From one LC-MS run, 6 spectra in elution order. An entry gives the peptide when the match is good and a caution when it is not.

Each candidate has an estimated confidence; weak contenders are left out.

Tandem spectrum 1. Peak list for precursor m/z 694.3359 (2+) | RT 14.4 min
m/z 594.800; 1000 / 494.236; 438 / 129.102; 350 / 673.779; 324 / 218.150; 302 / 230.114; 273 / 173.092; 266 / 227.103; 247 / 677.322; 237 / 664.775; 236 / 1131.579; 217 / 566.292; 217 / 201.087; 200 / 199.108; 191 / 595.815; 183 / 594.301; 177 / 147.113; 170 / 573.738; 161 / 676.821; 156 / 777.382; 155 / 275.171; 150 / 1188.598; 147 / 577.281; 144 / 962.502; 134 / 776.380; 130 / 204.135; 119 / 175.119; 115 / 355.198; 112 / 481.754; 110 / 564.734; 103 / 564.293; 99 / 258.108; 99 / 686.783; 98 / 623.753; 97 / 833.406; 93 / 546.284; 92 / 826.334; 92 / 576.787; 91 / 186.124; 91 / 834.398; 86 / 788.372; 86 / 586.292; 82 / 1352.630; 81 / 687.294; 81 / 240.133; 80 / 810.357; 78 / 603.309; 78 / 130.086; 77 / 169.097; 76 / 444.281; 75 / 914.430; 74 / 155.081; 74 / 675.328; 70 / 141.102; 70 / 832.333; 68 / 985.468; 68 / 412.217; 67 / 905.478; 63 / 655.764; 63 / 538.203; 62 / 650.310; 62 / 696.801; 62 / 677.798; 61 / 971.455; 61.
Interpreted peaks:
147.113	y(1) +K
218.150	y(2) +A
546.284	y(6)
675.328	y(7) +E
776.380	y(8) +T
594.301	y(11)++ +PE(cam)K
201.087	b(2) +AE
129.102	y(1)-H2O
130.086	y(1)-NH3
650.310	y(12)-NH3++
173.092	a(2)
Match: AEPE(cam)KTEGAAEAK
P(correct): 0.40
Competing matches: AEPEK(cam)TEGAAEAK, 0.30
The site of the modification is ambiguous.

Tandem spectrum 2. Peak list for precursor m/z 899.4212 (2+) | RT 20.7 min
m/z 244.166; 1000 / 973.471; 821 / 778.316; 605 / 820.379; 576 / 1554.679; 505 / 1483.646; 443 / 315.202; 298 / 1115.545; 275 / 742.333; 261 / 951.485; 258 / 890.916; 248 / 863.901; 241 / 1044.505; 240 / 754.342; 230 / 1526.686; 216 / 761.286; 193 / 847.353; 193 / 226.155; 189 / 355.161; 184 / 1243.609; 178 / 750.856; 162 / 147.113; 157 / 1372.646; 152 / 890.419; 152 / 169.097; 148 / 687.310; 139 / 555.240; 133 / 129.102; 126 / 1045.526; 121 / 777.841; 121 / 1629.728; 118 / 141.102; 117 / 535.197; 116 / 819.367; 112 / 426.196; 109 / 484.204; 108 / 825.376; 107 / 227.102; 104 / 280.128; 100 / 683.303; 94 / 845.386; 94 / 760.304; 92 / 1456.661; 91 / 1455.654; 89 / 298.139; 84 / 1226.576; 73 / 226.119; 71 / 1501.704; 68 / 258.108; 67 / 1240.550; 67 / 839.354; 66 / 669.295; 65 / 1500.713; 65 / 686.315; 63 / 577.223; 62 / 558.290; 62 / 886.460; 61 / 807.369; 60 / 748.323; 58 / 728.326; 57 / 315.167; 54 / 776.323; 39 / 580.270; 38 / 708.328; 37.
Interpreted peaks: -
Match: none found

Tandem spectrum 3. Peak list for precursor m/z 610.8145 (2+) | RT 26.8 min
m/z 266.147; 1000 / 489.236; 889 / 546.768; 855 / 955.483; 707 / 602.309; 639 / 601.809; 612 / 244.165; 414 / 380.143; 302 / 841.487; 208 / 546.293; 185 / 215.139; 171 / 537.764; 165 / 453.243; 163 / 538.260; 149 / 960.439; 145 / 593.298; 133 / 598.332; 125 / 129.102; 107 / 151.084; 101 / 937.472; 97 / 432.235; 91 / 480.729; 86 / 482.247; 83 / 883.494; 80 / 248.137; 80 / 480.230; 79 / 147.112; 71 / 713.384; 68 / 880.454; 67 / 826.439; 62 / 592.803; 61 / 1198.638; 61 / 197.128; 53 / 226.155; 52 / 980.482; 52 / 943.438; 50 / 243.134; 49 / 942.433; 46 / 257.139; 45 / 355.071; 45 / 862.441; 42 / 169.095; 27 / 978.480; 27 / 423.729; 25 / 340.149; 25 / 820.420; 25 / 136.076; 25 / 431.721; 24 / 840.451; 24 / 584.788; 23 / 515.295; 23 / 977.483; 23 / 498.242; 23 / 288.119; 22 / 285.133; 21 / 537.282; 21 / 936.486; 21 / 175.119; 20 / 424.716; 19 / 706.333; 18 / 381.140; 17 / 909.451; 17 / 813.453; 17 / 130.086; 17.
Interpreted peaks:
147.112	y(1) +K
244.165	y(2) +P
515.295	y(4) +RD
841.487	y(7) +LVN
978.480	y(8) +D(na)
546.293	y(9)++ +I
243.134	b(2) +EI
380.143	b(3) +D(na)
706.333	b(6) +LVN
862.441	b(7) +R
431.721	b(7)++
977.483	b(8) +D
489.236	b(8)++
537.764	b(9)++ +P
129.102	y(1)-H2O
130.086	y(1)-NH3
226.155	y(2)-H2O
537.282	y(9)-H2O++
960.439	b(8)-NH3
480.230	b(8)-H2O++
480.729	b(8)-NH3++
215.139	a(2)
601.809	parent-H2O++
602.309	parent-NH3++
Match: EIDLVNRDPK with a sodium ion in place of a proton (+21.982 Da); the site is not settled
P(correct): 0.90

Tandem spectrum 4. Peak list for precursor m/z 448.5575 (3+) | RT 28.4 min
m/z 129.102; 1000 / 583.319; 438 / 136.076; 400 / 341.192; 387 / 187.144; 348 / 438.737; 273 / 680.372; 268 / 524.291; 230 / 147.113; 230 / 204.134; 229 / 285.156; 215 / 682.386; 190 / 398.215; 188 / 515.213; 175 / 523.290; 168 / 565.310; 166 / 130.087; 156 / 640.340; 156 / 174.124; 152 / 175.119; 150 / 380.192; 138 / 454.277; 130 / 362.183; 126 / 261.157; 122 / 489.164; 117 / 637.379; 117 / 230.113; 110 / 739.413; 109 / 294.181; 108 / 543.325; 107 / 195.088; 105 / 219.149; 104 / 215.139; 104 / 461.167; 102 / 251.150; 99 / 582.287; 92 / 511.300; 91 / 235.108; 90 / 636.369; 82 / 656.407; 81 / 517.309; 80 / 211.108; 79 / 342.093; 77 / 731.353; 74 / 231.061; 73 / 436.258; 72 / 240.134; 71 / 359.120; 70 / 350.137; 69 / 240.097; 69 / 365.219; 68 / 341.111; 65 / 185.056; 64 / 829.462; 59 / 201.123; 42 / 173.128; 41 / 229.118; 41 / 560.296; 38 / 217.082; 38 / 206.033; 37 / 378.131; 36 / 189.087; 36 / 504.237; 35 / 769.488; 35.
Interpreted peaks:
147.113	y(1) +K
204.134	y(2) +G
341.192	y(3) +H
454.277	y(4) +I
583.319	y(5) +E
682.386	y(6) +V
829.462	y(7) +F
285.156	b(2) +(cam)-VQ
515.213	b(4) +DD
130.087	y(1)-NH3
565.310	y(5)-H2O
129.102	a(1)
359.120	QDD internal
362.183	EIH-H2O internal
378.131	DDF internal
380.192	EIH internal
Match: (cam)-VQDDFVEIHGK
P(correct): 0.75

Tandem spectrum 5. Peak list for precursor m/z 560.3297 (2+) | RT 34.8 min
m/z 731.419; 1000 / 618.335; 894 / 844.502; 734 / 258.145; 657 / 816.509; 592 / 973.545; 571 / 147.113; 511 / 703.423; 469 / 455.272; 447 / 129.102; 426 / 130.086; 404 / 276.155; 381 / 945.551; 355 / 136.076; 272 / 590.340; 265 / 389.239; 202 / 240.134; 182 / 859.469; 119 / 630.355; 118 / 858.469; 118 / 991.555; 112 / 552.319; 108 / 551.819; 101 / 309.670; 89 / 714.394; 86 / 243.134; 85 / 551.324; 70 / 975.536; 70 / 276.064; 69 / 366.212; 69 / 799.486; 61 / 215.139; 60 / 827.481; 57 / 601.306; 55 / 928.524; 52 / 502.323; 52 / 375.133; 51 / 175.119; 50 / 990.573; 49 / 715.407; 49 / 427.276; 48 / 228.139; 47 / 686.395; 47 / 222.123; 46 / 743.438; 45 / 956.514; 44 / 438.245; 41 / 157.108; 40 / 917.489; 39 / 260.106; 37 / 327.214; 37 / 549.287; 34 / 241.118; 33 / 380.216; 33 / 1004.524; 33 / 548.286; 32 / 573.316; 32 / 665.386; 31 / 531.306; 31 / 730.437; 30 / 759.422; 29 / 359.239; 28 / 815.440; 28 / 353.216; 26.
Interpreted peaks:
147.113	y(1) +K
276.155	y(2) +E
389.239	y(3) +L
502.323	y(4) +L
665.386	y(5) +Y
327.214	b(3) +RGL
455.272	b(4) +Q
228.139	b(4)++
618.335	b(5) +Y
309.670	b(5)++
731.419	b(6) +L
366.212	b(6)++
844.502	b(7) +L
973.545	b(8) +E
129.102	y(1)-H2O
130.086	y(1)-NH3
258.145	y(2)-H2O
438.245	b(4)-NH3
601.306	b(5)-NH3
714.394	b(6)-NH3
827.481	b(7)-NH3
956.514	b(8)-NH3
427.276	a(4)
590.340	a(5)
703.423	a(6)
816.509	a(7)
945.551	a(8)
551.324	parent-H2O++
551.819	parent-NH3++
215.139	LE-CO internal
243.134	LE internal
136.076	immonium Y
552.319	parent-NH3++ 13C
Match: RGLQYLLEK
P(correct): 0.99
Elemental formula: C51H86N14O14
Protein match: Beta-crystallin B2 (CRYBB2, P43320)

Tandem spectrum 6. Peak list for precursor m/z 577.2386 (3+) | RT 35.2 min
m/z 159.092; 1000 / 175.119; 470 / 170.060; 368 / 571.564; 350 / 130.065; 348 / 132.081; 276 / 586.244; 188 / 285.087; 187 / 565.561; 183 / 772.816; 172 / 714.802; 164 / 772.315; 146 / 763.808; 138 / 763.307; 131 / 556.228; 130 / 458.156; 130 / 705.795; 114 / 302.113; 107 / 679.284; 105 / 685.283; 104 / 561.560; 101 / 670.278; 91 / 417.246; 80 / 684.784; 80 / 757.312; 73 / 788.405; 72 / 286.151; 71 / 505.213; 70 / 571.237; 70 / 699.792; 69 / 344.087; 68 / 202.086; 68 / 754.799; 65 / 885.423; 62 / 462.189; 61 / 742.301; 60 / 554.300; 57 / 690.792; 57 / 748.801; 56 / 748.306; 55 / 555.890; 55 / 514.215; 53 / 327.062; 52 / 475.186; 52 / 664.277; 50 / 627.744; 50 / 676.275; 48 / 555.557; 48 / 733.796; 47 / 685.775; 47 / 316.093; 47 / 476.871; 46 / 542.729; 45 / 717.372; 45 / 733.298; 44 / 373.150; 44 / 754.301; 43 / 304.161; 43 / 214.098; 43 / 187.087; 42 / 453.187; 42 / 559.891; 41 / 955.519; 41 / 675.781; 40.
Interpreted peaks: -
Match: no reliable match

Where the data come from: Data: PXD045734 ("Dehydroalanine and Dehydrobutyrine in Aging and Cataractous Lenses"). Taxonomy: Homo sapiens. The sample: material: lens fiber cells; extract: urea-insoluble fraction. Enzyme used for proteolysis: trypsin. The instrument was Q Exactive, and the fragmentation method was HCD.